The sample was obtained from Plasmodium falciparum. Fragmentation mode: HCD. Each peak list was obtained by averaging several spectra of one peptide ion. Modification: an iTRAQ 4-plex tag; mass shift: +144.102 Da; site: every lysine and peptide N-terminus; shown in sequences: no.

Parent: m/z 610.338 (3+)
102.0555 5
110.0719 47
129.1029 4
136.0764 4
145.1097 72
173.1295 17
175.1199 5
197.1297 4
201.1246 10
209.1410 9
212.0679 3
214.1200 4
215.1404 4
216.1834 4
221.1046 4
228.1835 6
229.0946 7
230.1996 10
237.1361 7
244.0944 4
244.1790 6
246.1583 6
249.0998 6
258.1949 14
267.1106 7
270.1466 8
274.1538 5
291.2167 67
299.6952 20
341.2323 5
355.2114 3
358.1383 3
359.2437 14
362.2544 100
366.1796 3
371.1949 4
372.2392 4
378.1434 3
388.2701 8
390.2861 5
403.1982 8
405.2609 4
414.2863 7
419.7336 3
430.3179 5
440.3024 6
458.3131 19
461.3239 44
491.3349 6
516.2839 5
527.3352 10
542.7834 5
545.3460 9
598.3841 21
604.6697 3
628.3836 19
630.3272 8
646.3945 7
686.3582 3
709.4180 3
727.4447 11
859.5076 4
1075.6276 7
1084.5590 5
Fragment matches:
291.2167 → y1 +K
362.2544 → y2 +A
461.3239 → y3 +V
598.3841 → y4 +H
299.6952 → y4^2
1084.5590 → y8
542.7834 → y8^2
686.3582 → y11^2 +STV
258.1949 → b1 +I
359.2437 → b2 +T
458.3131 → b3 +V
545.3460 → b4 +S
646.3945 → b5 +T
859.5076 → b7 +VN
709.4180 → y5-H2O
355.2114 → y5-H2O^2
419.7336 → y6-H2O^2
341.2323 → b2-H2O
440.3024 → b3-H2O
527.3352 → b4-H2O
628.3836 → b5-H2O
230.1996 → a1
430.3179 → a3
604.6697 → prec-NH3^3
173.1295 → int. TV-CO
201.1246 → int. TV
209.1410 → int. HV-CO
214.1200 → int. VN
229.0946 → int. NN
237.1361 → int. HV
244.0944 → int. NE
249.0998 → int. EH-H2O
267.1106 → int. EH
358.1383 → int. NNE
366.1796 → int. EHV
102.0555 → immonium E
110.0719 → immonium H
145.1097 → tag ion
First choice: ITVSTVNNEEHVAK
Match confidence: 0.99
Other possibilities: none
Formula: C73[13C]6H133N21[15N]2O26; Calculated monoisotopic mass: 1827.9934 Da; Backbone bonds with an ion: 11 of 13; Residues the ladder does not order: N8-E10